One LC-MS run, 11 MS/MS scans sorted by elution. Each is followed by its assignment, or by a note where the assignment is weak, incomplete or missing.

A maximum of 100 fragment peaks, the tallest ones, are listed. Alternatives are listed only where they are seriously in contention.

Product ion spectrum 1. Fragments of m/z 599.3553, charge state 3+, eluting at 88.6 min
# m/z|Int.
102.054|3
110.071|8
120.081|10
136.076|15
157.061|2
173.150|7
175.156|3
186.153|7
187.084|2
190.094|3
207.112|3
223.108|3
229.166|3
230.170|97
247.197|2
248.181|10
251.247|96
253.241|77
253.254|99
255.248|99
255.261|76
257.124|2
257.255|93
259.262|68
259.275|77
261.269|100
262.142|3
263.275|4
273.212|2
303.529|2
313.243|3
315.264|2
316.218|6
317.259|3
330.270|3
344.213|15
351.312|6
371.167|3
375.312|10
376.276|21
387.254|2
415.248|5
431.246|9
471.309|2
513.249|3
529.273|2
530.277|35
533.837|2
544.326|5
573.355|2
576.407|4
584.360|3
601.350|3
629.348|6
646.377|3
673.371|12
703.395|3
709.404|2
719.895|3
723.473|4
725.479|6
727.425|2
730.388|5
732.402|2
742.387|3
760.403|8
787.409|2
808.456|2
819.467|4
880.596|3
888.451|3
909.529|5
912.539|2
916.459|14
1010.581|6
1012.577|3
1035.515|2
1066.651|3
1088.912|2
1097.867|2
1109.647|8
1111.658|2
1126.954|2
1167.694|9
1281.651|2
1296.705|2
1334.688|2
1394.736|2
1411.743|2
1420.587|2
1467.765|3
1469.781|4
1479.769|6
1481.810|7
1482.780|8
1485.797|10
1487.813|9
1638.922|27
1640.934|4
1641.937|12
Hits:
* [TMT6plex]-NADVTGEFK[TMT6plex]K[TMT6plex]: 0.90
Modifications: a TMT 6/10/11-plex tag on the N-terminus, a TMT 6/10/11-plex tag on K9 and a TMT 6/10/11-plex tag on K10
Theoretical neutral mass: 1795.0448 Da
Precursor neutral mass: 1795.044 Da
Annotation:
| m/z | ion |
|---|---|
| 102.054 | imm(E) |
| 120.081 | imm(F) |
| 230.170 | intact tag |
| 316.218 | a1 |
| 344.213 | b1 |
| 376.276 | y1 |
| 387.254 | a2 |
| 415.248 | b2 |
| 513.249 | b3-NH3 |
| 530.277 | b3 |
| 533.837 | y5++ |
| 584.360 | y6++ |
| 601.350 | a4 |
| 629.348 | b4 |
| 730.388 | b5 |
| 787.409 | b6 |
| 880.596 | y3 |
| 916.459 | b7 |
| 1066.651 | y5 |
| 1167.694 | y6 |

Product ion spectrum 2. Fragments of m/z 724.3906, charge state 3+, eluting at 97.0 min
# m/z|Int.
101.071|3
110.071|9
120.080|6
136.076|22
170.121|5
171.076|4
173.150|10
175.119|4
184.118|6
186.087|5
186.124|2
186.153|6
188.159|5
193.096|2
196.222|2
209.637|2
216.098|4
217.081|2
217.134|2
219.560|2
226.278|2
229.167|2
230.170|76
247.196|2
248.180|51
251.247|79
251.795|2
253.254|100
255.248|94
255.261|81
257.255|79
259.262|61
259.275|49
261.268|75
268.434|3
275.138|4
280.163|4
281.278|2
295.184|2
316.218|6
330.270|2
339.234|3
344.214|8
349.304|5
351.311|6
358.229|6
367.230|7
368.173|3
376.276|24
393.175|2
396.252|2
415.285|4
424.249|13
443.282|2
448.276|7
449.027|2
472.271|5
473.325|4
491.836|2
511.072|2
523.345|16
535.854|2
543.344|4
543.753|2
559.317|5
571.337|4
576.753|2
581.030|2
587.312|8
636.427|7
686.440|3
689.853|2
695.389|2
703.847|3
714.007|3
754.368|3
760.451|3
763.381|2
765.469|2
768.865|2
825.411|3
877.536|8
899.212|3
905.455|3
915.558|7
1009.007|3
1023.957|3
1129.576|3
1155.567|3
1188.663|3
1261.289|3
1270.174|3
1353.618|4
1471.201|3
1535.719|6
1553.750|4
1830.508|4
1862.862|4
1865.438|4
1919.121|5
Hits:
* [TMT6plex]-NVK[TMT6plex]DC[Carbamidomethyl]C[Carbamidomethyl]GNELFK[TMT6plex]: 0.90
Modifications: a TMT 6/10/11-plex tag on the N-terminus, a TMT 6/10/11-plex tag on K3, carbamidomethylation on C5, carbamidomethylation on C6 and a TMT 6/10/11-plex tag on K12
Theoretical neutral mass: 2170.1483 Da
Species: Mytilus galloprovincialis
Precursor neutral mass: 2170.150 Da
Annotation:
| m/z | ion |
|---|---|
| 120.080 | imm(F) |
| 230.170 | intact tag |
| 316.218 | a1 |
| 344.214 | b1 |
| 376.276 | y1 |
| 415.285 | a2 |
| 443.282 | b2 |
| 523.345 | y2 |
| 636.427 | y3 |
| 703.847 | b8++ |
| 765.469 | y4 |
| 915.558 | b4 |
| 1353.618 | y9-H2O |
| 1535.719 | b9 |

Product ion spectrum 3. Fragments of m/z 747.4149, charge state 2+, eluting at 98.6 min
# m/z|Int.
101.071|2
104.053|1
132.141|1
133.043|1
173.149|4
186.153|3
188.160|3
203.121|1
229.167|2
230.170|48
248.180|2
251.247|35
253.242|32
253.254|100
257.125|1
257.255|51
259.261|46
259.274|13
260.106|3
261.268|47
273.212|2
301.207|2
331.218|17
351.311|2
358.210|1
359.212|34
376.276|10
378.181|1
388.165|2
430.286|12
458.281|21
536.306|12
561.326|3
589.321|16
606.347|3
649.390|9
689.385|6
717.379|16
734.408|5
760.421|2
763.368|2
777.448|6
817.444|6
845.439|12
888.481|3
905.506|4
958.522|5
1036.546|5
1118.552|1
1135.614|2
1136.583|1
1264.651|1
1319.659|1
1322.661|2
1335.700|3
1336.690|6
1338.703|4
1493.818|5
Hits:
* [TMT6plex]-EVMQQLC[Carbamidomethyl]K[TMT6plex]: 0.99
Modifications: a TMT 6/10/11-plex tag on the N-terminus, carbamidomethylation on C7 and a TMT 6/10/11-plex tag on K8
Theoretical neutral mass: 1492.8148 Da
Species: Mytilus galloprovincialis
Precursor neutral mass: 1492.815 Da
Annotation:
| m/z | ion |
|---|---|
| 101.071 | imm(Q) |
| 104.053 | imm(M) |
| 133.043 | imm(C(cam)) |
| 230.170 | intact tag |
| 331.218 | a1 |
| 359.212 | b1 |
| 376.276 | y1 |
| 388.165 | int(MQQ) |
| 430.286 | a2 |
| 458.281 | b2 |
| 536.306 | y2 |
| 561.326 | a3 |
| 589.321 | b3 |
| 649.390 | y3 |
| 689.385 | a4 |
| 717.379 | b4 |
| 760.421 | y4-NH3 |
| 777.448 | y4 |
| 817.444 | a5 |
| 845.439 | b5 |
| 888.481 | y5-NH3 |
| 905.506 | y5 |
| 958.522 | b6 |
| 1036.546 | y6 |
| 1118.552 | b7 |
| 1135.614 | y7 |
| 1493.818 | prec |

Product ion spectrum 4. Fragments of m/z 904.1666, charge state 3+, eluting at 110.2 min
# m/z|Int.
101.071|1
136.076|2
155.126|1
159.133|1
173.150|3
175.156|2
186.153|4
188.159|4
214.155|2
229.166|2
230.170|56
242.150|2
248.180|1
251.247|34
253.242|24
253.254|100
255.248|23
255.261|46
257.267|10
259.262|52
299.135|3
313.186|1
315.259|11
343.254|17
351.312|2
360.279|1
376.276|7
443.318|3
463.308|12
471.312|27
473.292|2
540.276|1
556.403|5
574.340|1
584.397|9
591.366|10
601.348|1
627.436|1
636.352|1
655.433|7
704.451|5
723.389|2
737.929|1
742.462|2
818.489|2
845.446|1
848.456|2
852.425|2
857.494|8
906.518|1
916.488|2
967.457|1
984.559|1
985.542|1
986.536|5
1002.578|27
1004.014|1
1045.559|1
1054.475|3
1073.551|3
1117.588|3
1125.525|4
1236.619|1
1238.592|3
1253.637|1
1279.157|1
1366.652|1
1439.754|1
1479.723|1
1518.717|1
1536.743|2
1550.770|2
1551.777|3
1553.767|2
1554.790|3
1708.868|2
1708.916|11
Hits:
* [TMT6plex]-LQIASDESYK[TMT6plex]DPSNIQSK[TMT6plex]: 0.99
Modifications: a TMT 6/10/11-plex tag on the N-terminus, a TMT 6/10/11-plex tag on K10 and a TMT 6/10/11-plex tag on K18
Theoretical neutral mass: 2709.4794 Da
Species: Mytilus galloprovincialis
Precursor neutral mass: 2709.478 Da
Annotation:
| m/z | ion |
|---|---|
| 101.071 | imm(Q) |
| 136.076 | imm(Y) |
| 230.170 | intact tag |
| 299.135 | int(PSN) |
| 313.186 | int(QIA) |
| 315.259 | a1 |
| 343.254 | b1 |
| 376.276 | y1 |
| 443.318 | a2 |
| 463.308 | y2 |
| 471.312 | b2 |
| 540.276 | int(PSNIQ) |
| 556.403 | a3 |
| 574.340 | y3-NH3 |
| 584.397 | b3 |
| 591.366 | y3 |
| 627.436 | a4 |
| 636.352 | int(YK[TMT6plex]D) |
| 655.433 | b4 |
| 704.451 | y4 |
| 723.389 | int(SYK[TMT6plex]D) |
| 737.929 | y9++ |
| 742.462 | b5 |
| 818.489 | y5 |
| 857.494 | b6 |
| 984.559 | y7-H2O |
| 985.542 | y7-NH3 |
| 986.536 | b7 |
| 1002.578 | y7 |
| 1236.619 | b9 |
| 1708.916 | b11 |

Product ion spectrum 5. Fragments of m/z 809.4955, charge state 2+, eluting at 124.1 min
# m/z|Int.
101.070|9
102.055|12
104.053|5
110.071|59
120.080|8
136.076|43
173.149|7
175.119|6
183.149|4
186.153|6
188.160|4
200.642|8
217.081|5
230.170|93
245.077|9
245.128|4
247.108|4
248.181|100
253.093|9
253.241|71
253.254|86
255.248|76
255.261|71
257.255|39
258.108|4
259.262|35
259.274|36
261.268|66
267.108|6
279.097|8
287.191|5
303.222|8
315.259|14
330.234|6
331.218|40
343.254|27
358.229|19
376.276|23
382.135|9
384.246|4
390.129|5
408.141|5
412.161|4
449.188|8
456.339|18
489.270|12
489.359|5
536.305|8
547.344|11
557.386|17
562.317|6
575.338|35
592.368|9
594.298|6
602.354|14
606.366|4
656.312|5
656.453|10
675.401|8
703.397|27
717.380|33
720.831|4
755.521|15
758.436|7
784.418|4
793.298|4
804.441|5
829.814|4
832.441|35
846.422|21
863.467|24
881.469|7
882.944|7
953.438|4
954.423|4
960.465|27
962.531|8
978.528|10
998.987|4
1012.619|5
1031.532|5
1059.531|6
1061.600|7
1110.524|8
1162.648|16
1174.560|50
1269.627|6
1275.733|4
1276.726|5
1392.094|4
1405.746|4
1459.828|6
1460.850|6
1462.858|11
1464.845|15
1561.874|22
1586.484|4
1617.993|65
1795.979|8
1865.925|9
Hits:
* [TMT6plex]-LITVVGAETEK[TMT6plex]: 0.90
Modifications: a TMT 6/10/11-plex tag on the N-terminus and a TMT 6/10/11-plex tag on K11
Theoretical neutral mass: 1616.9755 Da
Precursor neutral mass: 1616.976 Da
Annotation:
| m/z | ion |
|---|---|
| 102.055 | imm(E) |
| 230.170 | intact tag |
| 315.259 | a1 |
| 343.254 | b1 |
| 376.276 | y1 |
| 456.339 | b2 |
| 557.386 | b3 |
| 606.366 | y3 |
| 656.453 | b4 |
| 755.521 | b5 |
| 863.467 | y6 |
| 962.531 | y7 |
| 1012.619 | b8 |
| 1061.600 | y8 |
| 1162.648 | y9 |
| 1275.733 | y10 |
| 1276.726 | y10 iso1 |

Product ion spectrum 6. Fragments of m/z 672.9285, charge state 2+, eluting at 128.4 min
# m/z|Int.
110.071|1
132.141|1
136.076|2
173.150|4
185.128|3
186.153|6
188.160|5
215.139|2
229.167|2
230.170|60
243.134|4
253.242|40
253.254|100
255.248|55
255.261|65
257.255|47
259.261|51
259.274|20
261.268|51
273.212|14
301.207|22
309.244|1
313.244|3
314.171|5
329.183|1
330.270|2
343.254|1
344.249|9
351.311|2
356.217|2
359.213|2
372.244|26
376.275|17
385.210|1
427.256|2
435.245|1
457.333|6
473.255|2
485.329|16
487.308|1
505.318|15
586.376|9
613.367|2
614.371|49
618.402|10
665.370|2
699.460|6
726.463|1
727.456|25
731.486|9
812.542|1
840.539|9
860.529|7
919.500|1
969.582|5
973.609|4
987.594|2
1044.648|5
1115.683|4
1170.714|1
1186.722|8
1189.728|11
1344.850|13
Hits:
* [TMT6plex]-AALELIEK[TMT6plex]: 0.99
Modifications: a TMT 6/10/11-plex tag on the N-terminus and a TMT 6/10/11-plex tag on K8
Theoretical neutral mass: 1343.8430 Da
Species: Mytilus galloprovincialis
Precursor neutral mass: 1343.842 Da
Annotation:
| m/z | ion |
|---|---|
| 230.170 | intact tag |
| 273.212 | a1 |
| 301.207 | b1 |
| 314.171 | int(ALE) |
| 344.249 | a2 |
| 356.217 | int(LEL) |
| 372.244 | b2 |
| 376.275 | y1 |
| 427.256 | int(ALEL) |
| 457.333 | a3 |
| 485.329 | b3 |
| 487.308 | y6++ |
| 505.318 | y2 |
| 586.376 | a4 |
| 614.371 | b4 |
| 618.402 | y3 |
| 699.460 | a5 |
| 727.456 | b5 |
| 731.486 | y4 |
| 812.542 | a6 |
| 840.539 | b6 |
| 860.529 | y5 |
| 969.582 | b7 |
| 973.609 | y6 |
| 1044.648 | y7 |
| 1344.850 | prec |

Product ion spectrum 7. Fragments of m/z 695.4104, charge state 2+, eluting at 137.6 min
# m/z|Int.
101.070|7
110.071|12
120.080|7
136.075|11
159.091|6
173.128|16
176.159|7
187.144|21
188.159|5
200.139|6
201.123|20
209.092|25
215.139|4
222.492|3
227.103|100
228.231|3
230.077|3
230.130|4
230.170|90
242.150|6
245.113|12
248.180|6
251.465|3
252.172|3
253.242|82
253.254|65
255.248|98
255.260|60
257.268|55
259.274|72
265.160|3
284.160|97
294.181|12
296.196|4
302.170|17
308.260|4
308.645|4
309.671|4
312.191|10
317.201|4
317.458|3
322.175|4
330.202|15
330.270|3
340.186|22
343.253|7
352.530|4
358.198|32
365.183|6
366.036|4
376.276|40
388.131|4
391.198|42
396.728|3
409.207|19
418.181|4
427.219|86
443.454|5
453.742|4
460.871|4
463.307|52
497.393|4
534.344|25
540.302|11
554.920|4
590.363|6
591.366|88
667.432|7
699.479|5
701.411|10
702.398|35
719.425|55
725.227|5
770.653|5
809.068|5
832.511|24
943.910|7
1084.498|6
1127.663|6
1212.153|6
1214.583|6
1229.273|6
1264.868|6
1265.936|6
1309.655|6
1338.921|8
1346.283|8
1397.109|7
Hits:
* [Acetyl]-TTISLIQGASK[TMT6plex]: 0.99
Modifications: acetylation on the N-terminus and a TMT 6/10/11-plex tag on K11
Theoretical neutral mass: 1388.8078 Da
Precursor neutral mass: 1388.806 Da
Annotation:
| m/z | ion |
|---|---|
| 101.070 | imm(Q) |
| 227.103 | b2-H2O |
| 230.170 | intact tag |
| 245.113 | b2 |
| 284.160 | int(TIS-H2O) |
| 302.170 | int(TIS) |
| 330.202 | a3 |
| 340.186 | b3-H2O |
| 358.198 | b3 |
| 376.276 | y1 |
| 427.219 | b4-H2O |
| 463.307 | y2 |
| 534.344 | y3 |
| 540.302 | b5-H2O |
| 591.366 | y4 |
| 701.411 | y5-H2O |
| 702.398 | y5-NH3 |
| 719.425 | y5 |
| 832.511 | y6 |

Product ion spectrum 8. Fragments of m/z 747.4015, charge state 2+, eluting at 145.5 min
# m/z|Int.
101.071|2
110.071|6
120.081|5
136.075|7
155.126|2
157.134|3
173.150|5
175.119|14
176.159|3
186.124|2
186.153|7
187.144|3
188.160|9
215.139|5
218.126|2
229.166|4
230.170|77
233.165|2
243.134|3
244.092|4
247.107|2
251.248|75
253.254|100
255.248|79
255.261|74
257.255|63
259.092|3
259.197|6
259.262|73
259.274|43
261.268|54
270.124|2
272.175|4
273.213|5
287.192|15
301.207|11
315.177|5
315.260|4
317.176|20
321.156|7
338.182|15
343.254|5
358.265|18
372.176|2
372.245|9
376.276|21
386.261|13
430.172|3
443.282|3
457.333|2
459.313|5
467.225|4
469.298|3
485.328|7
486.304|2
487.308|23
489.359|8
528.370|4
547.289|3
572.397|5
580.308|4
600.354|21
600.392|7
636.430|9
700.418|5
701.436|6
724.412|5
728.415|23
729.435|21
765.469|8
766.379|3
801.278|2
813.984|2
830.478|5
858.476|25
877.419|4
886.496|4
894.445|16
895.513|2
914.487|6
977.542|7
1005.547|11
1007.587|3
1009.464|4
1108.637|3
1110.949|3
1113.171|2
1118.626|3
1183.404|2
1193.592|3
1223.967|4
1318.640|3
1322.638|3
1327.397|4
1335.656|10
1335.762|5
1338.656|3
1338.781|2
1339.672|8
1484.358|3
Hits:
* [TMT6plex]-AAIDQWLEYR: 0.90
Modifications: a TMT 6/10/11-plex tag on the N-terminus
Theoretical neutral mass: 1492.7877 Da
Species: Mytilus galloprovincialis
Precursor neutral mass: 1492.788 Da
Annotation:
| m/z | ion |
|---|---|
| 101.071 | imm(Q) |
| 136.075 | imm(Y) |
| 175.119 | y1 |
| 230.170 | intact tag |
| 273.213 | a1 |
| 301.207 | b1 |
| 321.156 | y2-NH3 |
| 338.182 | y2 |
| 372.245 | b2 |
| 457.333 | a3 |
| 467.225 | y3 |
| 485.328 | b3 |
| 580.308 | y4 |
| 600.354 | b4 |
| 700.418 | a5 |
| 728.415 | b5 |
| 877.419 | y6-NH3 |
| 886.496 | a6 |
| 894.445 | y6 |
| 914.487 | b6 |
| 1009.464 | y7 |
| 1193.592 | y9 |
Another precursor seems to contribute: [TMT6plex]-GVTLEEFIK[TMT6plex] (2+, m/z 747.45): y1 376.276, b2 386.261, b3 487.308, y2 489.359, b4 600.392, y3 636.430, b5 729.435, y4 765.469, b6 858.476, b7 1005.547, y7 1108.637, b8 1118.626

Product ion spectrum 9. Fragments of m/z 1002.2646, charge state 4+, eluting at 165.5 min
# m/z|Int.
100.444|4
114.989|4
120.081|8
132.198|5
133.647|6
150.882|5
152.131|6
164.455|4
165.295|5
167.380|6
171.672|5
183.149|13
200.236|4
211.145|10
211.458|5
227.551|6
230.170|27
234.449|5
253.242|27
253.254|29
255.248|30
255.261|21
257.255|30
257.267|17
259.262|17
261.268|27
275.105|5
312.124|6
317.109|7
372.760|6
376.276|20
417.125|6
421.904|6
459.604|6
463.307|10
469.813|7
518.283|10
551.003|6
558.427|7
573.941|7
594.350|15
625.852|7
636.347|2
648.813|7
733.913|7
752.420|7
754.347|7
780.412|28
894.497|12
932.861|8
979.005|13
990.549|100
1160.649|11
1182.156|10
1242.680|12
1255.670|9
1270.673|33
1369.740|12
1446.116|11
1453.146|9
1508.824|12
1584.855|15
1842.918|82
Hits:
* [TMT6plex]-FK[TMT6plex]GDNSYVGTSNDIQVVGDEDFGIPLGEMSK[TMT6plex]: 0.90
Modifications: a TMT 6/10/11-plex tag on the N-terminus, a TMT 6/10/11-plex tag on K2 and a TMT 6/10/11-plex tag on K31
Theoretical neutral mass: 4005.0286 Da
Species: Mytilus galloprovincialis
Precursor neutral mass: 4005.029 Da
Annotation:
| m/z | ion |
|---|---|
| 120.081 | imm(F) |
| 230.170 | intact tag |
| 317.109 | int(DNS) |
| 376.276 | y1 |
| 417.125 | int(GDED) |
| 463.307 | y2 |
| 594.350 | y3 |
| 780.412 | y5 |
| 979.005 | b14++ |
| 990.549 | y7 |
| 1160.649 | y9 |
| 1242.680 | a7 |
| 1270.673 | b7 |
| 1369.740 | b8 |

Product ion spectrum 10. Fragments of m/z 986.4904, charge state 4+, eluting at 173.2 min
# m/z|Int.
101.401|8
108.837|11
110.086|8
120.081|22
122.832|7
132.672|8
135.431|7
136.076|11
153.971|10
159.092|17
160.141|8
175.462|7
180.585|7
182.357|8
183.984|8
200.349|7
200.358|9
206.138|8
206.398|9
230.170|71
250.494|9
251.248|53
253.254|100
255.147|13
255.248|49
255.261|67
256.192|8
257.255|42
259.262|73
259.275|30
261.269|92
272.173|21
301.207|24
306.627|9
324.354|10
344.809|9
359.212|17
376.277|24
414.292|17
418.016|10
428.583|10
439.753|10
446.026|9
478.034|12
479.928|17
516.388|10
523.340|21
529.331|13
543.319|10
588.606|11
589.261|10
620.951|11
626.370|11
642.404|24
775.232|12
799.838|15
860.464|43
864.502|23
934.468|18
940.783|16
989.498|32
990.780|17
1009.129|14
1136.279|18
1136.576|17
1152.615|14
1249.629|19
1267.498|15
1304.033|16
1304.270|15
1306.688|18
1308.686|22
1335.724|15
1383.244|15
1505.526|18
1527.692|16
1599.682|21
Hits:
* [TMT6plex]-AILDFEDDDEEK[TMT6plex]RTAGDEWLFEGPGTYIPR: 0.60
Precursor neutral mass: 3941.932 Da
Annotation:
| m/z | ion |
|---|---|
| 120.081 | imm(F) |
| 136.076 | imm(Y) |
| 159.092 | imm(W) |
| 230.170 | intact tag |
| 255.147 | y2-NH3 |
| 272.173 | y2 |
| 301.207 | b1 |
| 414.292 | b2 |
| 642.404 | b4 |
| 860.464 | y8 |
| 989.498 | y9 |
| 1136.576 | y10 |

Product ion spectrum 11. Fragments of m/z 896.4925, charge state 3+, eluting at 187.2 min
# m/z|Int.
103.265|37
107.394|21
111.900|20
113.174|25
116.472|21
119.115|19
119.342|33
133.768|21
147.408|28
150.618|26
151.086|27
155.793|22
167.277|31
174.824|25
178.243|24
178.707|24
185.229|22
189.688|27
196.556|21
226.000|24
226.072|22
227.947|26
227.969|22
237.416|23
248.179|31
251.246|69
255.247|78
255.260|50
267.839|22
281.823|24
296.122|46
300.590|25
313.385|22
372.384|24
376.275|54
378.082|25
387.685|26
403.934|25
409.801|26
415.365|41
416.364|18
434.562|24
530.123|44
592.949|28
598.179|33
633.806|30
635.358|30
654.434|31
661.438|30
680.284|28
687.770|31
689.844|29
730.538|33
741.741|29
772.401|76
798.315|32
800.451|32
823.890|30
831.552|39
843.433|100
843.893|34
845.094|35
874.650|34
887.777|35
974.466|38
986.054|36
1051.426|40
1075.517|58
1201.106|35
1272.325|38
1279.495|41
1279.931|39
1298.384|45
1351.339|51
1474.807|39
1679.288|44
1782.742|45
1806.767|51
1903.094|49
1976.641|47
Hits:
* [TMT6plex]-QDIEGAMTPSEVANALGLTAIK[TMT6plex]: 0.90
Modifications: a TMT 6/10/11-plex tag on the N-terminus and a TMT 6/10/11-plex tag on K22
Theoretical neutral mass: 2686.4617 Da
Precursor neutral mass: 2686.456 Da
Annotation:
| m/z | ion |
|---|---|
| 376.275 | y1 |
| 661.438 | y4 |
| 772.401 | b5 |
| 831.552 | y6 |
| 843.433 | b6 |
| 974.466 | b7 |
| 1075.517 | b8 |

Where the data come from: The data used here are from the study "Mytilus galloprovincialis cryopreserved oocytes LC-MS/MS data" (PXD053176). Derived from Mytilus galloprovincialis. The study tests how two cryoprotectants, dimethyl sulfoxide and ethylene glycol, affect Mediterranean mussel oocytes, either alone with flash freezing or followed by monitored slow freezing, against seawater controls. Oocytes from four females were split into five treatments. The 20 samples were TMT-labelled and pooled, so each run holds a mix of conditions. Experimental condition: material: oocytes; multiplexed conditions: seawater control, DMSO 1.5 M, ethylene glycol 1.5 M, each cryoprotectant with flash freezing or monitored slow freezing; fraction: 5. Protease used: trypsin. Instrument for these spectra: LTQ Orbitrap Elite.